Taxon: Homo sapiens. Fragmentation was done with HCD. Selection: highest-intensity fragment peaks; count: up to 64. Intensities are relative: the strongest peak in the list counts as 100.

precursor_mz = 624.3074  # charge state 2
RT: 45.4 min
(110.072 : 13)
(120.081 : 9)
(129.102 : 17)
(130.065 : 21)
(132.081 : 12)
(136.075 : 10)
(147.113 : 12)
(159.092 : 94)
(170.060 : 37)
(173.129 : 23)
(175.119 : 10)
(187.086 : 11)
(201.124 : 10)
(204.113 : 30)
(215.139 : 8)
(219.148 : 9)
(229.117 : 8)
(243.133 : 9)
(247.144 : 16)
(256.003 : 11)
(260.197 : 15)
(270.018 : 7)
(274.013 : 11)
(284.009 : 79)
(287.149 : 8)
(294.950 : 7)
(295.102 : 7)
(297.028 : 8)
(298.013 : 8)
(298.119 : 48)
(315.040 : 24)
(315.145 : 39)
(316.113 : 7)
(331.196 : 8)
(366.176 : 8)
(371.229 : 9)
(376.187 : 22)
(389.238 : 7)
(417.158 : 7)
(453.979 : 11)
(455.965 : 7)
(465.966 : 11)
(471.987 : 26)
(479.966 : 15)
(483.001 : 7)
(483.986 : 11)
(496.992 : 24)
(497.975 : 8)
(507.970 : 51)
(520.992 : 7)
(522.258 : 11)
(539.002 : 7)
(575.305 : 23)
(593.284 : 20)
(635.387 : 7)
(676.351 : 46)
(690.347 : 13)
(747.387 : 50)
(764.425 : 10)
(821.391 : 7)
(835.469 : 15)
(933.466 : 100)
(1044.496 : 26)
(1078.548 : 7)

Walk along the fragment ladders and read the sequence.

A precursor at m/z 624.3074 with charge 2+ means a neutral mass of 1246.600 Da.

We read the y series from the C-terminus, starting from water plus a proton (19.018):
y1 147.113: +128.095 = K
y2 260.197: +113.084 = L/I
y3 389.238: +129.041 = E
y(n) 575.305: +186.067 = tentatively W, or A + D, or E + G, order unknown
y(n) 676.351: +101.046 = T
y(n) 747.387: +71.036 = A
y(n) 933.466: +186.079 = W
From the final y ion to the whole peptide (MH+): 314.14 = tentatively Q + W, order unknown

Sequence with mass gaps: [314.14]WAT[186.067]ELK. Leu and Ile weigh the same, so both are written L.

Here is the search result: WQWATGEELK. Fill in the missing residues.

- WQ: calculated 314.138, observed 314.14
- GE: calculated 186.064, observed 186.067
Total: 1246.598 Da calculated, 1246.600 Da from the precursor.

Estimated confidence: very strong, 99%
Explained peaks:
m/z 129.102: y1-H2O
m/z 147.113: y1
m/z 159.092: imm(W)
m/z 215.139: int. EL-CO
m/z 243.133: int. EL
m/z 260.197: y2
m/z 287.149: a2
m/z 298.119: b2-NH3
m/z 315.145: b2
m/z 316.113: int. GEE
m/z 371.229: y3-H2O
m/z 389.238: y3
m/z 522.258: y9-H2O^2+
m/z 575.305: y5
m/z 676.351: y6
m/z 747.387: y7
m/z 933.466: y8
m/z 1044.496: y9-NH3